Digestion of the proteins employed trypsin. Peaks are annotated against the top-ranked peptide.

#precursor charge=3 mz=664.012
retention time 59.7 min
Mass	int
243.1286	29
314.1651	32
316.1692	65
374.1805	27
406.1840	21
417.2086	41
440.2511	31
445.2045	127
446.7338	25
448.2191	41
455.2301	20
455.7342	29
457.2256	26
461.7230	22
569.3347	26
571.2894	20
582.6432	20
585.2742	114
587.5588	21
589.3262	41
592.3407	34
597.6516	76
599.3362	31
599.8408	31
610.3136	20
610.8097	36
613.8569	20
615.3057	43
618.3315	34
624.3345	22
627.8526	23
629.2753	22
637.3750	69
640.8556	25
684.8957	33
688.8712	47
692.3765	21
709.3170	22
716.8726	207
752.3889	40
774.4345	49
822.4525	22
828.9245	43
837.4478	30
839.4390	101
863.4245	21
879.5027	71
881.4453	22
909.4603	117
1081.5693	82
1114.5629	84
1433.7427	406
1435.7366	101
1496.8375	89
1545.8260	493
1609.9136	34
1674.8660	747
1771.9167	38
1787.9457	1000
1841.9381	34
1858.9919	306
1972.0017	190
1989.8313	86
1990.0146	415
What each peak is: y4+ 448.2191, y5+ 585.2742, y8+ 909.4603, y8++ 455.2301, y11++ 610.3136, y13++ 716.8726, y14+ 1545.8260, y15+ 1674.8660, y16+ 1787.9457, y17+ 1858.9919, b3+ 316.1692, b4+ 445.2045, b6+ 615.3057, b10+ 1081.5693, y15-H2O++ 828.9245, y17-NH3+ 1841.9381, precursor+ 1990.0146, int PNLHVG 618.3315
Putative peptide: MAIELGRPVNPNLHVGIC(+57.02)
Match confidence: 99%
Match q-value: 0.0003
Specificity: one end was not made by the enzyme